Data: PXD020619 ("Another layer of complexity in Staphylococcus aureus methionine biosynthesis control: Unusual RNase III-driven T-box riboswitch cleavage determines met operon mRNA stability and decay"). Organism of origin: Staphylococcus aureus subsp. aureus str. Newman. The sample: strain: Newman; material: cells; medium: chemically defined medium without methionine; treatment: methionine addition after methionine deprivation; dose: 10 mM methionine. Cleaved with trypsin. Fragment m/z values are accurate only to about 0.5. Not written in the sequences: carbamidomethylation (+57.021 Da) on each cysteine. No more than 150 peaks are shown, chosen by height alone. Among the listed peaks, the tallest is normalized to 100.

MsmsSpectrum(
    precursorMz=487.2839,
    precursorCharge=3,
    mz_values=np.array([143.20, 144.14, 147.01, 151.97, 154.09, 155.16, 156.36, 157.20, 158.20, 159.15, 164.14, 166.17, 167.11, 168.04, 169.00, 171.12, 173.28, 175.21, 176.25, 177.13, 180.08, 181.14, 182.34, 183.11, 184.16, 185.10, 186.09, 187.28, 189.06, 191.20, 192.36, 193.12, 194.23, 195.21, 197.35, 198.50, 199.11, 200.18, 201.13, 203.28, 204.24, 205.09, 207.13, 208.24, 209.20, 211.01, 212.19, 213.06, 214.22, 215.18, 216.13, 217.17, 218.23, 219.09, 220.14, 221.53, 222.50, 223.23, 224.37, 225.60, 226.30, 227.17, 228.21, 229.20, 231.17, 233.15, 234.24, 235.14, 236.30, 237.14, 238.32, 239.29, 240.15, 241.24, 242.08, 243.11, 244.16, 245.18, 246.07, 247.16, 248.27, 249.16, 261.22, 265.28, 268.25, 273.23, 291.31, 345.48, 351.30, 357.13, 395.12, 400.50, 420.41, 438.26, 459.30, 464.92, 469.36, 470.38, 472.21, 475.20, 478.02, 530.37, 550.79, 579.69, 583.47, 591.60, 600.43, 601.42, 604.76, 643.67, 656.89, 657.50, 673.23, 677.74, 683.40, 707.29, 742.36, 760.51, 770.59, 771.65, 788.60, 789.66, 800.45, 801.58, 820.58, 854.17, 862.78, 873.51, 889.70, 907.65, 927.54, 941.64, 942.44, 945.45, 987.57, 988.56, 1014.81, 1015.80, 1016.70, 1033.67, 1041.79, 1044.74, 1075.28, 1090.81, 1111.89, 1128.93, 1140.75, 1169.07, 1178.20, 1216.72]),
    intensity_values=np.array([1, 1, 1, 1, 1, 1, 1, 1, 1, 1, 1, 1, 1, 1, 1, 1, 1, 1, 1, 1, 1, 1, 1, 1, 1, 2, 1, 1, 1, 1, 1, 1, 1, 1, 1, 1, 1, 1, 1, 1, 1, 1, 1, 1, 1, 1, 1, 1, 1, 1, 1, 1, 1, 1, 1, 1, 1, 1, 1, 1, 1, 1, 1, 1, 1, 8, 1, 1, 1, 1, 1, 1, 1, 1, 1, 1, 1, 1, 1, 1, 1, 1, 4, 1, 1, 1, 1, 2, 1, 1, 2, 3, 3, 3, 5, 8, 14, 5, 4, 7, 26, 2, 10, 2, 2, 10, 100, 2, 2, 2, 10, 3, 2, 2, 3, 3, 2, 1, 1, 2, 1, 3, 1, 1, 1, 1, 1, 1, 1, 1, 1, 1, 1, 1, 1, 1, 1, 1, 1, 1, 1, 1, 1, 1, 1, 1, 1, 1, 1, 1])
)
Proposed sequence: FLVDR[Label:13C(6)15N(4)]EGNVVK[Label:13C(6)15N(2)]R[Label:13C(6)15N(4)] 99%
PTMs: a heavy SILAC label on R5, a heavy SILAC label on K11 and a heavy SILAC label on R12
Precursor error: -0.2 ppm
Matched intensity: 51%
Backbone bonds with an ion: 5 of 11
Neutral mass: 1458.830 Da
Labelled peaks: 233.15 a(2), 261.22 b(2), 420.41 y(3), 475.20 b(4), 550.79 y(9) 2+, 591.60 y(10)-H2O 2+, 600.43 y(10) 2+, 656.89 y(11) 2+